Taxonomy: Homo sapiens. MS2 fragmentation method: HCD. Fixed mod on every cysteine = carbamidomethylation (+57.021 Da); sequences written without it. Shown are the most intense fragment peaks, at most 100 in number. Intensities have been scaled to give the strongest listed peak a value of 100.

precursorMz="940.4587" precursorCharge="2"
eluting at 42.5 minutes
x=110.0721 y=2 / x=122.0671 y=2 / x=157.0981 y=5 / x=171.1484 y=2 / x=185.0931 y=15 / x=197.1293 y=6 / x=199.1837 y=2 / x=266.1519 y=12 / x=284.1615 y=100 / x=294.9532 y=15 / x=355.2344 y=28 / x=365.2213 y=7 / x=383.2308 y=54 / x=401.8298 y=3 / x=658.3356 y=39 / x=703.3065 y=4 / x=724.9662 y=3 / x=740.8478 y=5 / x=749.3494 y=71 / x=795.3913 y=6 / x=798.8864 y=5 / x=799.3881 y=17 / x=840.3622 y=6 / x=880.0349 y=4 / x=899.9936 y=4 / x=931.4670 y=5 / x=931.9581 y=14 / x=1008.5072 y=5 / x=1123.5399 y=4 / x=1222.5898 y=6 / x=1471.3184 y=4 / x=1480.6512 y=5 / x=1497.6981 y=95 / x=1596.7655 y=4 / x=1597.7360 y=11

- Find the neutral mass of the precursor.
  Applying (m/z − 1.00728) × 2 yields 1878.903 Da.

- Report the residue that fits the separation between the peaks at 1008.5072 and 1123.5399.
  The gap is 115.0327, which matches aspartate (D), residue mass 115.0269.

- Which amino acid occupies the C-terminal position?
  K = lysine.

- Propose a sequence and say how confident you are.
  1. SPVVPNYDNVHPNYHK, 0.99

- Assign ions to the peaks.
  658.3356 -> y5, 795.3913 -> y6, 1008.5072 -> y8, 1123.5399 -> y9, 1497.6981 -> y12, 749.3494 -> y12^2, 185.0931 -> b2, 284.1615 -> b3, 383.2308 -> b4, 1222.5898 -> b11, 1596.7655 -> b14, 798.8864 -> b14^2, 1480.6512 -> y12-NH3, 740.8478 -> y12-NH3^2, 266.1519 -> b3-H2O, 365.2213 -> b4-H2O, 157.0981 -> a2, 355.2344 -> a4, 931.4670 -> prec-H2O^2, 931.9581 -> prec-NH3^2, 197.1293 -> int. PV, 703.3065 -> int. PNYDNV, 110.0721 -> immonium H

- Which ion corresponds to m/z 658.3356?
  The ion observed at m/z 658.3356 is y5. It represents the last 5 residues (PNYHK), charge 1+.